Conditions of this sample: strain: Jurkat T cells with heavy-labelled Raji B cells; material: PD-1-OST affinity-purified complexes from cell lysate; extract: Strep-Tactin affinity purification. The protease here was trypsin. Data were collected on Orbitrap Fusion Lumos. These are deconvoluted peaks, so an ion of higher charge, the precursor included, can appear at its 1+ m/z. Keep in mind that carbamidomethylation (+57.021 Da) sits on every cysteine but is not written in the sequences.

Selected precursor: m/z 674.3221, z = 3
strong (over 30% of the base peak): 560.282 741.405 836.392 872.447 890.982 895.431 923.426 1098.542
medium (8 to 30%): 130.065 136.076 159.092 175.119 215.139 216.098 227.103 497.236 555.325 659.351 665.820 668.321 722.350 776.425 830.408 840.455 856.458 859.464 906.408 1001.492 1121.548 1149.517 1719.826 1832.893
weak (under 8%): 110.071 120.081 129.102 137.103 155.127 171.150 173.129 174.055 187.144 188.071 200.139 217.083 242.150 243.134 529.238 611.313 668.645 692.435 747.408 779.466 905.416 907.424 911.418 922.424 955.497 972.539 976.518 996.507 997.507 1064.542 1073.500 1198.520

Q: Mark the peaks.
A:
* 155.13 = y1
* 159.09 = immonium W
* 216.10 = int NT
* 217.08 = int SE
* 227.10 = int PE
* 497.24 = b4
* 555.33 = y5
* 668.32 = parent-18(3+)
* 668.65 = parent-17(3+)
* 722.35 = b7
* 741.41 = y6
* 836.39 = b8
* 872.45 = y7
* 895.43 = a9
* 905.42 = b9-18
* 923.43 = b9
* 1001.49 = y8
* 1098.54 = y9
* 1149.52 = b11

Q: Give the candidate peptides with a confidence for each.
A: DNTR[Label:13C(6)15N(4)]PGANSPEMWSEAIK[Label:13C(6)15N(2)], 99%

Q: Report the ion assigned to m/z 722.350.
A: Identity of m/z 722.350: b7 - the first 7 residues (DNTRPGA), charge 1+.